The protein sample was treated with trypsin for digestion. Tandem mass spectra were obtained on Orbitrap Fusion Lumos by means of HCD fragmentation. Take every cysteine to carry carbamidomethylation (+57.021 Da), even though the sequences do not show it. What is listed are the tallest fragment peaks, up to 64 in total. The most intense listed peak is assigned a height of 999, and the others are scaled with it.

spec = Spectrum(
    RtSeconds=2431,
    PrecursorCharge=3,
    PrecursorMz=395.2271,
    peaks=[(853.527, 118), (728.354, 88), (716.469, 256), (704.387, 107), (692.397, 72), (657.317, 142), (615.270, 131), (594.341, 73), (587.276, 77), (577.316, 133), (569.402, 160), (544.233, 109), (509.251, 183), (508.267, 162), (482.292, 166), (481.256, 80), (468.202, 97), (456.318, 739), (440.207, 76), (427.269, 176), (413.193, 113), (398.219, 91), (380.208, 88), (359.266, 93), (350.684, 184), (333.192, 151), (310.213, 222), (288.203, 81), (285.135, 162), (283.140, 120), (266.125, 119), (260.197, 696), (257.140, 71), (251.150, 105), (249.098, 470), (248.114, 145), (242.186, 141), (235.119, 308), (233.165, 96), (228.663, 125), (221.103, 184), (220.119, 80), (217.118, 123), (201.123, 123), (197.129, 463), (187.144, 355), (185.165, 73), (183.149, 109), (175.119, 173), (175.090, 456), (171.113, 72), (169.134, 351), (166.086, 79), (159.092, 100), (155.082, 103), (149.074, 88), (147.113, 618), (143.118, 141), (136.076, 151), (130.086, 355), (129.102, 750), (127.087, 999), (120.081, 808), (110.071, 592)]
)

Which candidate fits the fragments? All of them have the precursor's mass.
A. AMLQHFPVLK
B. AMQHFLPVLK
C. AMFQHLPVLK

It is B, AMQHFLPVLK. Match counts for b and y ions: 6 for A, 12 for B and 8 for C.

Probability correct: 0.99
Fragment ions: 110.071 H immonium, 120.081 F immonium, 129.102 y1-18, 130.086 y1-17, 147.113 y1, 175.090 a2, 228.663 y4^2, 242.186 y2-18, 260.197 y2, 310.213 LPV internal, 359.266 y3, 398.219 HFL internal, 413.193 QHF internal, 427.269 y7^2, 440.207 a4, 456.318 y4, 468.202 b4, 544.233 MQHF internal, 569.402 y5, 587.276 a5, 615.270 b5, 716.469 y6, 728.354 b6, 853.527 y7